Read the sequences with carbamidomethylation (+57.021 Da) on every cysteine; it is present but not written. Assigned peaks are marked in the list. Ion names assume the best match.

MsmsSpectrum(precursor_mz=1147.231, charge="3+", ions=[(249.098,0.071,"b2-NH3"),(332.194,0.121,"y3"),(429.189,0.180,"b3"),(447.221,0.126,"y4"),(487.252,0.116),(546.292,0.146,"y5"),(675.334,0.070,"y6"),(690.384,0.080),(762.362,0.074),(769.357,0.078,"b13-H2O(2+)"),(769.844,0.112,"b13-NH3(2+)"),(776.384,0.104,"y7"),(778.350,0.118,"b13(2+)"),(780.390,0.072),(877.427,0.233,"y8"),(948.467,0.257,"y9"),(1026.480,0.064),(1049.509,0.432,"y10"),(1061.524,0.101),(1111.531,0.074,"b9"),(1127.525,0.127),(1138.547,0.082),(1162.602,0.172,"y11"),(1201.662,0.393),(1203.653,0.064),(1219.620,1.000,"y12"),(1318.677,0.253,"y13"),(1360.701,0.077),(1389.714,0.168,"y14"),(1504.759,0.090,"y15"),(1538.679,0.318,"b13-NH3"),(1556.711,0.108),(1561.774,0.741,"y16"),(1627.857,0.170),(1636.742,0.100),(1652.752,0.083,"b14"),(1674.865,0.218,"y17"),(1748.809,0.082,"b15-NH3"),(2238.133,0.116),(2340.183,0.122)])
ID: QHYPGLTWQESNNPLIGDAVGLTATTEVDGQK, probability 0.99
Mods: none; Chemical formula: C150H231N41O52; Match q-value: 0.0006; Organism: Streptomyces rimosus

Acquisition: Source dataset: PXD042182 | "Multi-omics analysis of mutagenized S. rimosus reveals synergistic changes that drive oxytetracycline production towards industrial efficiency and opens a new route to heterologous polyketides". Source organism: Streptomyces rimosus subsp. rimosus. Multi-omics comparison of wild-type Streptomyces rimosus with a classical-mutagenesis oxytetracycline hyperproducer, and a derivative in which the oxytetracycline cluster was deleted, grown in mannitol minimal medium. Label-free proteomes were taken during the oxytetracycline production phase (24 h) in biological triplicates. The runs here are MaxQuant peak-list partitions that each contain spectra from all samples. Sample details: material: cells. Proteins were subjected to digestion with trypsin. Instrument for these spectra: Q Exactive HF. Charge deconvolution was applied to those fragments whose charge was readable.